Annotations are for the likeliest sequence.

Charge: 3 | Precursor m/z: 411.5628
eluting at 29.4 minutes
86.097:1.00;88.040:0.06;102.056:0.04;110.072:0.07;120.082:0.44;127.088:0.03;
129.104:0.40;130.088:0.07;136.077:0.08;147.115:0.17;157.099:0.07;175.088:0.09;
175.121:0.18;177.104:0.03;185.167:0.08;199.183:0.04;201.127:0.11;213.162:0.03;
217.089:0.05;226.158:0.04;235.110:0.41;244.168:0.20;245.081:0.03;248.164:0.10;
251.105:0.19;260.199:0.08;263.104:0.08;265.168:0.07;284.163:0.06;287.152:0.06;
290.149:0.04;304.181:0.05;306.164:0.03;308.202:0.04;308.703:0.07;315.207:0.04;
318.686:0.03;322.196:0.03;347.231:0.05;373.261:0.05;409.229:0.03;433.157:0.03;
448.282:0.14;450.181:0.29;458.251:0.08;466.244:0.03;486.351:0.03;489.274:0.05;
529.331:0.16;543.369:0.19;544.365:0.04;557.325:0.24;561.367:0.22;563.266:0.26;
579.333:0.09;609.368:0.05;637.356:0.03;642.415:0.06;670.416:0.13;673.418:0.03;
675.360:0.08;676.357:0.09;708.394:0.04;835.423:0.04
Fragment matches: y(1) +R (175.121), y(2) +D (290.149), y(3) +C[Carbamidomethyl] (450.181), y(4) +L (563.266), y(5) +L (676.357), b(2) +FR (304.181), b(4) +PG (458.251), b(5) +V (557.325), b(6) +L (670.416), y(3)-NH3 (433.157), b(2)-NH3 (287.152), a(5) (529.331), a(6) (642.415), immonium L/I (86.097), immonium D (88.040), immonium F (120.082)
Candidate: FRPGVLLC[Carbamidomethyl]DR [0.99]
Precursor mass error: +13.8 ppm
Bonds covered: 7 of 9
Species: Homo sapiens
Neutral mass: 1231.667 Da
Specificity: one end was not made by the enzyme
Order taken from the database: F1-R2, P3-G4

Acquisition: Sample species: Homo sapiens. Sample details: strain: HK-2; material: cells. Peptides were generated by digestion with trypsin. The measurements used Q Exactive as the mass spectrometer and HCD for fragmentation.